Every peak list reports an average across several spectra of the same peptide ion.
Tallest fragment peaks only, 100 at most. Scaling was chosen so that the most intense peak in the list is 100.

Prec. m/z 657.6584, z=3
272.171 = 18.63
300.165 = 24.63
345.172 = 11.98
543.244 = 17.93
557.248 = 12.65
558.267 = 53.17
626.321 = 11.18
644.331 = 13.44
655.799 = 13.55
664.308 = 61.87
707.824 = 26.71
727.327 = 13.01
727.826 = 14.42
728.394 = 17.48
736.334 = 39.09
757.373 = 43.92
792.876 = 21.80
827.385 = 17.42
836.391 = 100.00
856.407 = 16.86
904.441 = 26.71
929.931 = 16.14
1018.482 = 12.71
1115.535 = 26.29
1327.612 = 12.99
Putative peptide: IWSLGSPDPNFTLDGHSK
Chance of being right: 0.99
Formula: C89H131N23O28
Theoretical neutral mass: 1969.9534 Da
Explained intensity: 93%
Bond coverage: 10 of 17
Annotation: [(272.171, "a2"), (300.165, "b2"), (345.172, "internal-SLGS"), (543.244, "y5"), (558.267, "y10^2"), (626.321, "b6-H2O"), (644.331, "b6"), (655.799, "y12-NH3^2"), (664.308, "y12^2"), (707.824, "y13^2"), (727.327, "y14-H2O^2"), (727.826, "y14-NH3^2"), (736.334, "y14^2"), (757.373, "y7"), (792.876, "y15^2"), (827.385, "y16-H2O^2"), (836.391, "y16^2"), (856.407, "b8"), (904.441, "y8"), (1018.482, "y9"), (1115.535, "y10"), (1327.612, "y12")]

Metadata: Taxonomy: Zea mays. Precursors were fragmented using CID.